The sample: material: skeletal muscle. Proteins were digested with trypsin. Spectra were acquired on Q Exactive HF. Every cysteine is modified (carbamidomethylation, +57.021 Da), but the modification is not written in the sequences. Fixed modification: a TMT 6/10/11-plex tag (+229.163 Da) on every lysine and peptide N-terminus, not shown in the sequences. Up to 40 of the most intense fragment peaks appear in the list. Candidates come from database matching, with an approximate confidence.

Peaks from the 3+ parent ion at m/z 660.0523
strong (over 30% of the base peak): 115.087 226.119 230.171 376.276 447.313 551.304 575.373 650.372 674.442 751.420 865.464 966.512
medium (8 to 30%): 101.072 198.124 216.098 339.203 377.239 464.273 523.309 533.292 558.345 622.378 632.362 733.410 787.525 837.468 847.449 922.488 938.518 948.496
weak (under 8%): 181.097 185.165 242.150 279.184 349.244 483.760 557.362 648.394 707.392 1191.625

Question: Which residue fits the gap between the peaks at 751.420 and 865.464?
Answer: The gap is 114.044, which matches asparagine (N), residue mass 114.043.

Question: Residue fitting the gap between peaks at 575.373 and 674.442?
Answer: The spacing comes out at 99.069. That corresponds to valine (V), residue mass 99.068.

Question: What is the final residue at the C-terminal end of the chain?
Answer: K, lysine.

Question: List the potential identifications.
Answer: FSSVTNTPQIVQAK
Reliability: near certain, 99%

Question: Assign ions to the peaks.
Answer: y_1 = 376.276; y_2 = 447.313; y_3 = 575.373; y_4 = 674.442; y_5 = 787.525; b_1 = 377.239; b_2 = 464.273; b_3 = 551.304; b_4 = 650.372; b_5 = 751.420; b_6 = 865.464; b_7 = 966.512; b_9 = 1191.625; y_3-H2O = 557.362; y_3-NH3 = 558.345; b_3-H2O = 533.292; b_4-H2O = 632.362; b_5-H2O = 733.410; b_6-H2O = 847.449; b_7-H2O = 948.496; a_1 = 349.244; a_3 = 523.309; a_4 = 622.378; a_6 = 837.468; a_7 = 938.518; internal-PQ-CO = 198.124; internal-TN = 216.098; internal-PQ = 226.119; internal-QI = 242.150; internal-PQI = 339.203; Q immonium = 101.072; tag ion = 230.171

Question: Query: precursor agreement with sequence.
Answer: The m/z calculates to 660.0506, so the error is +2.5 ppm.

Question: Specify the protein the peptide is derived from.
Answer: Nebulin-related-anchoring protein (Nrap, Q80XB4), residues 485 to 498.

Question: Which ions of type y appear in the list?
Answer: y1, y2, y3, y4 and y5.